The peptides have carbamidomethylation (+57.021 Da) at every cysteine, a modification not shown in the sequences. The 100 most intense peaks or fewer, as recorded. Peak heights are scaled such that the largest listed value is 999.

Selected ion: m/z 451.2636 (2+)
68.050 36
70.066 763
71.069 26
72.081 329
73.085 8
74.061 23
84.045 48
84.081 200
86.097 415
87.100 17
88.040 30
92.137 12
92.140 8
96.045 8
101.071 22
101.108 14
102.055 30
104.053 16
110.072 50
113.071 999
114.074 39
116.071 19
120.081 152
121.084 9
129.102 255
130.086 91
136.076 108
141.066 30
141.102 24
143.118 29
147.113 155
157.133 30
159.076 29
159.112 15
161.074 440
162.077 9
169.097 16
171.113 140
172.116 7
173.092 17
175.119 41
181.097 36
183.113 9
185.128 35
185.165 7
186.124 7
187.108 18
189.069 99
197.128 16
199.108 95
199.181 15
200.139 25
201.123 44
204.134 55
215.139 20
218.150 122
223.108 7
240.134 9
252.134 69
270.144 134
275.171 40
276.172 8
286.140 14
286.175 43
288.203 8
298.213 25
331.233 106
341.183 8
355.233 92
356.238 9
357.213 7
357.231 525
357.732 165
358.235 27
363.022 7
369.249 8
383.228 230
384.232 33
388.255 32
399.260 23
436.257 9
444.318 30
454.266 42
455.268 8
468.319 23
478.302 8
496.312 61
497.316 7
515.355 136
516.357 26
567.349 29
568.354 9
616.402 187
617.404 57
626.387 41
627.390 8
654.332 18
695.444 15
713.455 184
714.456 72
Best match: GMPTAIIAK
Confidence: secure
Also possible: -
Modifications: none; Chemical formula: C40H72N10O11S; Precursor error: +2.6 ppm; Explained intensity: 67%; Cleavages seen: 7 of 8; From protein: Transketolase 1 (tktA, C7GFA3); Location: 227-235; Protein's organism: Roseburia intestinalis; Order taken from the database: G1-M2
Fragment assignments:
mz,ion
70.066,immonium P
71.069,immonium P iso1
74.061,immonium T
84.081,immonium K-NH3
86.097,immonium L/I
87.100,immonium L/I iso1
101.108,immonium K
104.053,immonium M
129.102,y1-H2O
130.086,y1-NH3
147.113,y1
157.133,internal AI-CO
161.074,a2
162.077,a2 iso1
171.113,internal PT-CO
172.116,internal PT-CO iso1
173.092,internal TA
181.097,internal PT-H2O
185.128,internal AI
189.069,b2
199.108,internal PT
200.139,y2-H2O
201.123,y2-NH3
218.150,y2
252.134,internal PTA-H2O
270.144,internal PTA
286.175,internal TAI
298.213,internal AII
331.233,y3
357.231,y7^2+
357.732,y7^2+ iso1
358.235,y7^2+ iso2
369.249,internal AIIA
383.228,internal PTAI
384.232,internal PTAI iso1
399.260,internal TAII
444.318,y4
496.312,internal PTAII
497.316,internal PTAII iso1
515.355,y5
516.357,y5 iso1
567.349,internal PTAIIA
568.354,internal PTAIIA iso1
616.402,y6
617.404,y6 iso1
695.444,y7-H2O
713.455,y7
714.456,y7 iso1

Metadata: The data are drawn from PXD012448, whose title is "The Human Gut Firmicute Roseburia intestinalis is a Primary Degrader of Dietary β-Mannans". Biological source: Roseburia intestinalis L1-82. The sample: strain: L1-82; genome: PRJNA30005; medium: YCFA with 0.5% glucose; time: mid-exponential phase. Digested with trypsin. Recorded with HCD fragmentation (instrument: Q Exactive).